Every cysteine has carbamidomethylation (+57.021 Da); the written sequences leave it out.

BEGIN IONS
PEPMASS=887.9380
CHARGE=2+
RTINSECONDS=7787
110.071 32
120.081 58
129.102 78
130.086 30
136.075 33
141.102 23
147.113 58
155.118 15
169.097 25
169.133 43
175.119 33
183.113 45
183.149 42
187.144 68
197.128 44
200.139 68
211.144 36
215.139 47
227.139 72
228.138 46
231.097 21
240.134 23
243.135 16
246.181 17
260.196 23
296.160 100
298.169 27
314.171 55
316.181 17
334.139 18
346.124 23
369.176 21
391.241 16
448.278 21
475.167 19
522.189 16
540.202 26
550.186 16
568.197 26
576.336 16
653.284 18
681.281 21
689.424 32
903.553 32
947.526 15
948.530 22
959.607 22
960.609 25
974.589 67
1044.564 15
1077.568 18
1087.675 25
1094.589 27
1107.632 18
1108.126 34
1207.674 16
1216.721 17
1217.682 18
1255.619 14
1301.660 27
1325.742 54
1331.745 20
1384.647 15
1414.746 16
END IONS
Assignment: EEDGHLFSQLLDMLK
Probability: 90%
PTMs: none
Calculated mass: 1773.8607 Da
Error: +0.4 ppm
Explained intensity: 27%
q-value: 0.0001
Protein: RNA helicase aquarius (Aqr, Q8CFQ3)
Location: 292-306
Fragment annotation:
147.113  y1
260.196  y2
391.241  y3
947.526  y8
1094.589  y9
1207.674  y10
568.197  b5
681.281  b6
1384.647  b12
129.102  y1-H2O
130.086  y1-NH3
1077.568  y9-NH3
550.186  b5-H2O
231.097  a2
346.124  a3
540.202  a5
653.284  a6
110.071  imm H
120.081  imm F
Probable second peptide in the scan: TLTEDEIATILQSTLK/2 at m/z 888.48, with b2 215.139, y4 448.278, y5 576.336, y8 903.553, y9 974.589, y10 1087.675, y12 1331.745

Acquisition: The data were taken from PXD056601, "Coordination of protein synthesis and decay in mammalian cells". The analysed material came from Mus musculus. Proteolysis was carried out with trypsin. Fragment spectra were generated by HCD and measured on Orbitrap Exploris 480.